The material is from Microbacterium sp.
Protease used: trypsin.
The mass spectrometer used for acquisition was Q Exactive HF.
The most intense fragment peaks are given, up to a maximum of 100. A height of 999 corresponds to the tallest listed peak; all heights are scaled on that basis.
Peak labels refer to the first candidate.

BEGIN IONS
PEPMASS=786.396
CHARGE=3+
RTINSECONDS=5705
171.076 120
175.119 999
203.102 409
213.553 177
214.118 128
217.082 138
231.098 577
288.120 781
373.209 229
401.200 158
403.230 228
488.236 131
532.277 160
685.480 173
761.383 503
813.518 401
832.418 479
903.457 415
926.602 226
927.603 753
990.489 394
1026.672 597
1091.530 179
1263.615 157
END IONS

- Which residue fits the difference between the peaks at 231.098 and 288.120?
  A difference of 57.022 is observed; it matches glycine (G), residue mass 57.021.

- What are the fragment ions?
  y(1) at 175.119; y(3) at 403.230; y(4) at 532.277; y(6) at 761.383; y(7) at 832.418; y(8) at 903.457; y(9) at 990.489; y(10) at 1091.530; y(12) at 1263.615; b(2) at 231.098; b(3) at 288.120; b(4) at 401.200; a(2) at 203.102; a(4) at 373.209; int. VN at 214.118

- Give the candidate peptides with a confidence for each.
  TEGIYAVVNFTATSAATQELDR, 0.99

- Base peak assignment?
  The peak at m/z 175.119 is y(1): the last residue (R), charge 1+.

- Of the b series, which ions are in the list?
  b2, b3 and b4.

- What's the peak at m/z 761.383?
  The ion y(6) gives the peak at m/z 761.383; it corresponds to the last 6 residues (TQELDR), charge 1+.

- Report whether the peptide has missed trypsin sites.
  No missed cleavages.